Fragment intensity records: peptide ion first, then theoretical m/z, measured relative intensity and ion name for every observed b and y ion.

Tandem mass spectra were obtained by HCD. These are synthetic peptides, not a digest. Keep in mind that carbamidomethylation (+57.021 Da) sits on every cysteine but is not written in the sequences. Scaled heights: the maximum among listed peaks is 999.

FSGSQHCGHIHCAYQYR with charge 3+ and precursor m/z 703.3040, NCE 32
175.119	182	y1
235.108	242	b2
292.129	45	b3
338.182	61	y2
379.161	30	b4
430.690	30	y6^2
466.241	91	y3
499.219	848	y7^2
507.220	30	b5
555.761	151	y8^2
624.291	121	y9^2
624.770	182	b11^2
629.304	182	y4
644.279	106	b6
652.801	212	y10^2
700.341	454	y5
704.785	76	b12^2
732.817	575	y11^2
740.304	45	b13^2
801.346	833	y12^2
804.309	45	b7
821.836	30	b14^2
860.372	999	y6
865.375	76	y13^2
885.865	45	b15^2
908.891	136	y14^2
937.402	545	y15^2
980.918	394	y16^2
997.431	681	y7
1110.515	151	y8
1111.474	212	b10
1247.574	45	y9
1304.595	106	y10
1464.626	61	y11

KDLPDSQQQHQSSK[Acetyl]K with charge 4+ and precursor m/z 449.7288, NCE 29
147.113	160	y1
227.637	40	b4^2
244.129	140	b2
285.150	10	b5^2
310.174	10	y5^2
317.218	100	y2
328.666	20	b6^2
357.213	999	b3
378.704	160	y6^2
404.250	100	y3
442.733	60	y7^2
454.266	120	b4
480.567	40	y12^3
491.282	310	y4
506.762	150	y8^2
569.293	460	b5
570.791	50	y9^2
614.307	220	y10^2
619.341	190	y5
656.325	100	b6
671.821	70	y11^2
756.400	180	y6
784.384	30	b7
884.458	30	y7
1012.517	10	y8

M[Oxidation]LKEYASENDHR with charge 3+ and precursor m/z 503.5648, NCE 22
156.593	183	y2^2
175.119	67	y1
261.127	83	b2
271.128	366	y4^2
312.178	450	y2
335.649	316	y5^2
341.167	50	b5^2
376.686	366	b6^2
379.165	916	y6^2
414.683	67	y7^2
420.202	233	b7^2
427.205	266	y3
484.723	67	b8^2
496.215	83	y8^2
518.264	83	b4
541.248	999	y4
560.736	350	y9^2
599.258	67	b10^2
624.784	483	y10^2
667.788	100	b11^2
670.290	466	y5
681.328	533	b5
752.365	549	b6
757.322	849	y6
839.397	166	b7
968.439	83	b8
1197.509	83	b10

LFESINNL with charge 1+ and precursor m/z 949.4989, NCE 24
246.145	109	y2
261.160	312	b2
360.188	624	y3
390.202	406	b3
473.272	406	y4
477.234	890	b4
560.304	578	y5
590.318	874	b5
689.346	562	y6
704.361	890	b6
818.404	999	b7
836.415	187	y7

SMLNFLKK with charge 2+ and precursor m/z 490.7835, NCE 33
147.113	759	y1
219.080	460	b2
275.208	310	y2
332.164	220	b3
381.747	110	y6^2
388.292	120	y3
446.207	50	b4
447.267	120	y7^2
535.360	180	y4
593.275	90	b5
649.403	569	y5
762.487	999	y6
893.528	60	y7

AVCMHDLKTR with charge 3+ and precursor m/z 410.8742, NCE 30
171.113	100	b2
175.119	170	y1
259.176	120	y4^2
276.167	110	y2
316.690	20	y5^2
331.143	20	b3
385.219	519	y6^2
404.262	120	y3
450.740	200	y7^2
517.346	170	y4
530.755	999	y8^2
580.289	160	y9^2
632.373	290	y5
714.270	20	b6
769.432	240	y6
900.472	50	y7